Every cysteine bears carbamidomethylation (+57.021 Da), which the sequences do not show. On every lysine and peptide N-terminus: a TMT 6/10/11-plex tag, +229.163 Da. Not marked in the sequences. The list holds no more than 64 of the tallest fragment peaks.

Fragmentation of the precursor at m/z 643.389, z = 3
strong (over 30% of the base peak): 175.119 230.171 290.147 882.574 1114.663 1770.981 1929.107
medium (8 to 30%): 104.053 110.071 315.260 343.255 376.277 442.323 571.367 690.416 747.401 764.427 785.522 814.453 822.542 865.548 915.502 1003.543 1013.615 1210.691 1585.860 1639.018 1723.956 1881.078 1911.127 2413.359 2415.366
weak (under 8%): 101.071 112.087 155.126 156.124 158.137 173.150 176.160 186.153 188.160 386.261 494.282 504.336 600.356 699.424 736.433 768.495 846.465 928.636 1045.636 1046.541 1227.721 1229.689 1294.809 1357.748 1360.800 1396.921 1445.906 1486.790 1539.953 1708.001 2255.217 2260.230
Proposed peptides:
1) KQVRPMLLVDDR (prob. 0.60)
Measured neutral mass: 1927.145 Da
Assignments:
ion	m/z
y1	175.119
y2	290.147
b10	1639.018
b7-NH3	1294.809
immonium Q	101.071
immonium M	104.053
immonium R-NH3	112.087
cleaved tag	230.171

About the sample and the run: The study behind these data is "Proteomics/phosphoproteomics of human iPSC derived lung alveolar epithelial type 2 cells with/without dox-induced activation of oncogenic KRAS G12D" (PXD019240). Derived from Homo sapiens. Conditions of this sample: strain: iPSC line with NKX2-1 GFP and SFTPC tdTomato reporters; material: iPSC-derived alveolar epithelial type 2 cells; genotype: doxycycline-inducible KRAS G12D in AAVS1; extract: whole proteome; tmt mix: doxycycline vs vehicle. Proteins were proteolysed with trypsin. Run on Q Exactive HF-X. The peak lists were processed by MaxQuant, which moves fragments of known charge to their 1+ m/z.